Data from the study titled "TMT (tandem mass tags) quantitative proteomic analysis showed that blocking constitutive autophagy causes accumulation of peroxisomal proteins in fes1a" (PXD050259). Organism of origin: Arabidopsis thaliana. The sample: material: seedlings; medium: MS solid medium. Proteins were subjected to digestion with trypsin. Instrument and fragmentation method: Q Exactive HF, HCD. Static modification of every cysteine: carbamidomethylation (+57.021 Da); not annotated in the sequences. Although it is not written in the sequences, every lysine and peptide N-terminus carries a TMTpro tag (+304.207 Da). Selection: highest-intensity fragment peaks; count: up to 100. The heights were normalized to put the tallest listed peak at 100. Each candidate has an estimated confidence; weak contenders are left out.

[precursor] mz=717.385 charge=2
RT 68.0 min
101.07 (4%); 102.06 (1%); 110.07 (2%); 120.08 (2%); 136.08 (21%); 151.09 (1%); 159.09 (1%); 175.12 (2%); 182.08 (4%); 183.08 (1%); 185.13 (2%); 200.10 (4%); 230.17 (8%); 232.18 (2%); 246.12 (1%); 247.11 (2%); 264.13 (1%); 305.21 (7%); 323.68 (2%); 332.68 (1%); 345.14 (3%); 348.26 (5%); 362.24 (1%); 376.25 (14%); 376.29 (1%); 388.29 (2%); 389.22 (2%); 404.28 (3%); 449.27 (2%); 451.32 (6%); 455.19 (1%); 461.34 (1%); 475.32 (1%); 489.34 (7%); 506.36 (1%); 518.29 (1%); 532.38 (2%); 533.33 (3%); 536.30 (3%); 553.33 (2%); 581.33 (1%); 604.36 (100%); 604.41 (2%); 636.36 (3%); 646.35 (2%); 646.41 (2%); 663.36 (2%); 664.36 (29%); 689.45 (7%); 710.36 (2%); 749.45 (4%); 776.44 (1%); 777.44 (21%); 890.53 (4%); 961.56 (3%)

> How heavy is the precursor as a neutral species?
Using (m/z − 1.00728) × 2, the mass is 1432.755 Da.

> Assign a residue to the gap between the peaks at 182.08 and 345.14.
The residue mass of tyrosine (Y) is 163.06, which matches the gap of 163.06.

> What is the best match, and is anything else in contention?
GSSQIIAQYY
ID confidence: 99%
Close rivals: none

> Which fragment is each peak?
immonium Q = 101.07; immonium Y = 136.08; y1 = 182.08; tag ion = 305.21; y2 = 345.14; b1 = 362.24; b2 = 449.27; y3-18 = 455.19; b3-18 = 518.29; b3 = 536.30; a4 = 636.36; b4-18 = 646.35; b4 = 664.36; a5 = 749.45; b5 = 777.44; b6 = 890.53; b7 = 961.56

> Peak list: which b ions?
b1, b2, b3, b4, b5, b6 and b7.

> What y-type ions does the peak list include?
y1 and y2.